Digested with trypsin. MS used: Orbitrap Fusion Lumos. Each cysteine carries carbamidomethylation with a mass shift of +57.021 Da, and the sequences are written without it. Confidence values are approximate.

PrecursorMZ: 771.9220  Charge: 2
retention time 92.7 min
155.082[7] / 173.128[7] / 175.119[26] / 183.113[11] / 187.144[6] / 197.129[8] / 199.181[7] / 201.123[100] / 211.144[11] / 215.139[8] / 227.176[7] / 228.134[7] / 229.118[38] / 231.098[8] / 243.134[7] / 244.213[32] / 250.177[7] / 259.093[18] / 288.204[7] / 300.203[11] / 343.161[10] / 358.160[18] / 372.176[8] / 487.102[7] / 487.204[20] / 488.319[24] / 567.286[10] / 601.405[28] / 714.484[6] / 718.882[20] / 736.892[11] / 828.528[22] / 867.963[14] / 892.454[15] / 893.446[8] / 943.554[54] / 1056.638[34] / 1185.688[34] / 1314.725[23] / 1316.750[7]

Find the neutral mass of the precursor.
The m/z less the proton mass (1.00728), all multiplied by 2, is 1541.829 Da.

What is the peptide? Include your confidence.
DIEEIDNILSLLR
Estimated probability: 0.99
Alternatives: none close

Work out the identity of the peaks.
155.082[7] unassigned / 173.128[7] unassigned / 175.119[26] y1 / 183.113[11] unassigned / 187.144[6] unassigned / 197.129[8] unassigned / 199.181[7] int. IL-CO / 201.123[100] a2 / 211.144[11] unassigned / 215.139[8] int. IE-CO / 227.176[7] int. IL / 228.134[7] int. NI / 229.118[38] b2 / 231.098[8] int. EE-CO / 243.134[7] int. IE / 244.213[32] unassigned / 250.177[7] unassigned / 259.093[18] int. EE / 288.204[7] y2 / 300.203[11] unassigned / 343.161[10] int. IDN / 358.160[18] b3 / 372.176[8] int. IEE / 487.102[7] unassigned / 487.204[20] b4 / 488.319[24] y4 / 567.286[10] unassigned / 601.405[28] y5 / 714.484[6] y6 / 718.882[20] unassigned / 736.892[11] unassigned / 828.528[22] y7 / 867.963[14] unassigned / 892.454[15] unassigned / 893.446[8] unassigned / 943.554[54] y8 / 1056.638[34] y9 / 1185.688[34] y10 / 1314.725[23] y11 / 1316.750[7] unassigned

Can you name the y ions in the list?
y1, y2, y4, y5, y6, y7, y8, y9, y10 and y11.

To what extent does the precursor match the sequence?
Theoretical m/z 771.9223; mass error -0.4 ppm.